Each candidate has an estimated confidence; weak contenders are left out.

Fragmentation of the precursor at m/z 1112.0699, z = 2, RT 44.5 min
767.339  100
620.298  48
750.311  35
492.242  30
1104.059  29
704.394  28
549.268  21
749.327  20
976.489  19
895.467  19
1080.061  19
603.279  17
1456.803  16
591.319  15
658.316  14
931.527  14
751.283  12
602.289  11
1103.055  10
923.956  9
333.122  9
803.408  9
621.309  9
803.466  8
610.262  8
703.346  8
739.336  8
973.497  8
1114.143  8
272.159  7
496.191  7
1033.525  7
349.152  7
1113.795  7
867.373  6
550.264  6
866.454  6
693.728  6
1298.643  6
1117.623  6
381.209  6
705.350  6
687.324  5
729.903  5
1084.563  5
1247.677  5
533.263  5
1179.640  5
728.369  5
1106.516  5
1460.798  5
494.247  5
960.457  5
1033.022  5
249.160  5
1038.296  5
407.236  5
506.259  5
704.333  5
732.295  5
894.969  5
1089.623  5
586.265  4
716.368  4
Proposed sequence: ASIYNAM(ox)PIESVQVLVDVMK 0.99
Modifications: oxidation on M7
Chemical formula: C98H163N23O31S2
Mass error: -3.3 ppm
Bond coverage: 12 of 19
Source protein: Phosphoserine aminotransferase (serC, A0A444VUA8)
Residues: 331-350
Precursor neutral mass: 2222.125 Da
Fragment matches: b3 at 272.16; int NAM(ox) at 333.12; int YNA at 349.15; y4 at 492.24; b5 at 549.27; y5 at 591.32; b6-H2O at 602.29; b6-NH3 at 603.28; b6 at 620.30; y6 at 704.39; a7 at 739.34; b7-H2O at 749.33; b7-NH3 at 750.31; b7 at 767.34; y7 at 803.47; y16^2+ at 894.97; y8 at 931.53; b9-NH3 at 960.46; y17^2+ at 976.49; y18^2+ at 1033.02; y18^2+ M+1 at 1033.53; p-H2O^2+ at 1103.06; b10 at 1106.52; y10 at 1117.62; y13 at 1456.80

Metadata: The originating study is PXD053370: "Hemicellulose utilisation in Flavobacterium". Organism: Flavobacterium sp. F52. Sample details: material: whole cells; medium: minimal A medium with glucose. enzyme=trypsin. Data acquired on Orbitrap Fusion.